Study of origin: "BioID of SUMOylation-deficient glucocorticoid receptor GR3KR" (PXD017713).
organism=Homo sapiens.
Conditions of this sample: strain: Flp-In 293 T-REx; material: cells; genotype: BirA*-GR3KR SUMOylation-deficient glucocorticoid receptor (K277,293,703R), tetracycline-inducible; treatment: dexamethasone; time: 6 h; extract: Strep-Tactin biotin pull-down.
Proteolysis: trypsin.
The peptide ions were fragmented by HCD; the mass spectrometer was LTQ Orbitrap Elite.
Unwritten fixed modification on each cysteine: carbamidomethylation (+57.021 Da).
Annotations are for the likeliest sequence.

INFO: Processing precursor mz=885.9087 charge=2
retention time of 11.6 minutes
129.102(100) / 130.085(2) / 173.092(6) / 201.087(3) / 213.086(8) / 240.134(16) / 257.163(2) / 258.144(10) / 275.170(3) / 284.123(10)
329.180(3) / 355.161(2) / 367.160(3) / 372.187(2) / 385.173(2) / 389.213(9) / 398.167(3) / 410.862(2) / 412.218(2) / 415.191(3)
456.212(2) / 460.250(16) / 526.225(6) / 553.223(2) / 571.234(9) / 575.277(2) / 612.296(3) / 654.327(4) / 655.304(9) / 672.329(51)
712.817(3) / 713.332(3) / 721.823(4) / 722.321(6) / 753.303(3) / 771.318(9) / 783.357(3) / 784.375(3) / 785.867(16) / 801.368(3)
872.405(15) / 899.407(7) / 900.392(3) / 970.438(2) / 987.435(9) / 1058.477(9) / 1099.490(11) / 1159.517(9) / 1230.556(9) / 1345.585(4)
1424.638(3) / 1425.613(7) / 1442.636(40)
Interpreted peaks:
| m/z | ion |
|---|---|
| 129.102 | y1-H2O |
| 130.085 | y1-NH3 |
| 173.092 | a2 |
| 201.087 | b2 |
| 213.086 | internal-PD |
| 257.163 | y2-H2O |
| 258.144 | y2-NH3 |
| 275.170 | y2 |
| 284.123 | internal-PDA |
| 329.180 | b3 |
| 372.187 | y3-NH3 |
| 385.173 | internal-PDAT |
| 389.213 | y3 |
| 398.167 | internal-PDAN |
| 412.218 | internal-KPDA |
| 460.250 | y4 |
| 526.225 | internal-PDANQ |
| 571.234 | internal-PDATAD |
| 575.277 | y5 |
| 612.296 | b6 |
| 655.304 | y6-NH3 |
| 672.329 | y6 |
| 712.817 | y14-H2O++ |
| 721.823 | y14++ |
| 722.321 | y14++ isotope |
| 783.357 | y7-H2O |
| 784.375 | b8 |
| 785.867 | y15++ |
| 801.368 | y7 |
| 872.405 | y8 |
| 899.407 | b9 |
| 970.438 | b10 |
| 987.435 | y9 |
| 1058.477 | y10 |
| 1099.490 | b11 |
| 1159.517 | y11 |
| 1230.556 | y12 |
| 1345.585 | y13 |
| 1424.638 | y14-H2O |
| 1425.613 | y14-NH3 |
| 1442.636 | y14 |
Peptide matches:
#1 AEKPDATADAEPDANQK (0.99)
Modified residues: none | Elemental formula: C72H115N21O31 | Precursor mass error: -2.2 ppm | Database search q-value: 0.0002 | Organism: Homo sapiens | Neutral mass: 1769.803 Da